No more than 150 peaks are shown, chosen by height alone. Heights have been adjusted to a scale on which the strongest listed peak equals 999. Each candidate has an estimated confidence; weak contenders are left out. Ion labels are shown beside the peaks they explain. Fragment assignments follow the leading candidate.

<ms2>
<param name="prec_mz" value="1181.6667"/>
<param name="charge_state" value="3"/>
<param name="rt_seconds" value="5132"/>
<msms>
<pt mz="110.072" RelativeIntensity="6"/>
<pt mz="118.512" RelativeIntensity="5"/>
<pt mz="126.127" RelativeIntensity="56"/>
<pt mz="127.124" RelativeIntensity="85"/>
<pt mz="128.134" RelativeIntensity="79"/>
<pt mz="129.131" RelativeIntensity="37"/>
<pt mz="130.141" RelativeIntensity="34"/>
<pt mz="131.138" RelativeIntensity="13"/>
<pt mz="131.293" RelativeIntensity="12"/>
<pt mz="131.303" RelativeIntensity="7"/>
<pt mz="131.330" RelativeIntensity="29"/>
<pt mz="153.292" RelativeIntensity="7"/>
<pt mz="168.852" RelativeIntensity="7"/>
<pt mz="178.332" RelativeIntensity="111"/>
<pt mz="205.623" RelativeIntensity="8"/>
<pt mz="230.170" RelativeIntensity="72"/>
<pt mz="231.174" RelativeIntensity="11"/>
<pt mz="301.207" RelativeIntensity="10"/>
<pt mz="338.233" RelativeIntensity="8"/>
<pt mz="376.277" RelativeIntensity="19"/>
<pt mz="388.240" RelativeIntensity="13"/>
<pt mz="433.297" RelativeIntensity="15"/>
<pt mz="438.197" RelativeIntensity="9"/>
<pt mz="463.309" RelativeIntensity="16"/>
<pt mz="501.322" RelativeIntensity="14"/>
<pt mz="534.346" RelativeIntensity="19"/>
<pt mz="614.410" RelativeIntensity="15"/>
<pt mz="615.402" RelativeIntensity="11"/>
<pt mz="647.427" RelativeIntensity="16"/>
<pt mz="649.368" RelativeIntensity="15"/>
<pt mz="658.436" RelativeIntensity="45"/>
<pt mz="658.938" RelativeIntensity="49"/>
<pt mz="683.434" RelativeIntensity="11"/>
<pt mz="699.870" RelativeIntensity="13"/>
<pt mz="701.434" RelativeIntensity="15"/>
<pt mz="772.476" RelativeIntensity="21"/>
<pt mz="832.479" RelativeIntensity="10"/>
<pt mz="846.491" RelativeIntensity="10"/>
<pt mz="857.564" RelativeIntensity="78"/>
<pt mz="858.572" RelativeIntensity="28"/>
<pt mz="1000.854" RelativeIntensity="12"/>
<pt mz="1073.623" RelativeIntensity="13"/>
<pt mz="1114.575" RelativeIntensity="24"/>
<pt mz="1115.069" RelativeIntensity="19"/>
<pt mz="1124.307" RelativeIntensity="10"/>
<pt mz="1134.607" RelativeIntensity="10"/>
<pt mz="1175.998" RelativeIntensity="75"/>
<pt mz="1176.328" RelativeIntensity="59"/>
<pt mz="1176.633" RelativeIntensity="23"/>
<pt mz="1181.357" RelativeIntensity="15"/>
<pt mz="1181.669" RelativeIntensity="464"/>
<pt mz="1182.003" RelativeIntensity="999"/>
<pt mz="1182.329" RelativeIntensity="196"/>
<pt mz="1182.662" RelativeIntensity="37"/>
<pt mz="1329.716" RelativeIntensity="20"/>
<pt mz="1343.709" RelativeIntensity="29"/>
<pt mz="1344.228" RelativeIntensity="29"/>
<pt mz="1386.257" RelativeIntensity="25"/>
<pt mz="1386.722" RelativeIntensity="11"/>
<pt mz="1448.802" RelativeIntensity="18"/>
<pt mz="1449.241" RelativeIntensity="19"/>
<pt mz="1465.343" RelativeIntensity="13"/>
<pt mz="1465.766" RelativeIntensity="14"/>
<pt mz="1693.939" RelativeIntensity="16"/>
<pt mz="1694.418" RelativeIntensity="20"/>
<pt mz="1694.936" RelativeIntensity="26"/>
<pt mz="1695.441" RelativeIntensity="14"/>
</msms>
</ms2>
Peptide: unassigned
Measured neutral mass: 3541.978 Da

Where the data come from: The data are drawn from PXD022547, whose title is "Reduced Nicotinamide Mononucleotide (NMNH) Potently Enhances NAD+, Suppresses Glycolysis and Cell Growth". Sample from Homo sapiens. Sample details: material: cultured cells. The enzyme used for digestion was trypsin. MS instrument: Orbitrap Fusion Lumos | fragmentation: HCD.